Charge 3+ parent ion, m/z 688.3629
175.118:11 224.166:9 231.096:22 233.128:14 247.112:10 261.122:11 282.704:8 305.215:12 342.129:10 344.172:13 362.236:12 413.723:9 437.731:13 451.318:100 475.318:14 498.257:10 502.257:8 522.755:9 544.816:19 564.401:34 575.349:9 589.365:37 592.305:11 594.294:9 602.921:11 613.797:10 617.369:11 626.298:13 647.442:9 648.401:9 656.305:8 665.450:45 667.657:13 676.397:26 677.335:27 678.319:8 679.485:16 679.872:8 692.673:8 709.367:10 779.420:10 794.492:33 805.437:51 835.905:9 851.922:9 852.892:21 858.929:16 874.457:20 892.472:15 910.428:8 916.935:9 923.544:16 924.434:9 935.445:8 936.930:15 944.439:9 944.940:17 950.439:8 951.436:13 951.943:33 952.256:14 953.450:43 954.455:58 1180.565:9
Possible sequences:
1. (+304.21)-GLNSESM(+15.99)TEETLK(+304.21) (confident, 99%)
Elemental formula: C74[13C]14H149N17[15N]4O32S | Calculated monoisotopic mass: 2062.0749 Da | Matched intensity: 40% | Backbone bonds with an ion: 11 of 12 | Protein: Carbamoyl-phosphate synthase [ammonia], mitochondrial (CPS1, P31327) | Protein's organism: Homo sapiens | Neutral mass: 2062.067 Da | Order taken from the database: M7-T8
Peak labels: [(282.70, "y2^2"), (305.22, "whole tag"), (362.24, "b1"), (451.32, "y1"), (475.32, "b2"), (564.40, "y2"), (589.37, "b3"), (647.44, "y3-H2O"), (648.40, "a4"), (665.45, "y3"), (676.40, "b4"), (794.49, "y4"), (805.44, "b5"), (874.46, "b6-H2O"), (892.47, "b6"), (923.54, "y5")]

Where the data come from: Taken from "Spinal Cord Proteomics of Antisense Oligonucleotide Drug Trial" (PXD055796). Species sampled: Homo sapiens. Recorded for this sample: run type: fraction series; material: spinal cord tissue; extract: high-pH reversed-phase peptide fraction; fraction: 56. Proteins were proteolysed with trypsin. MS instrument: Orbitrap Astral | fragmentation: HCD.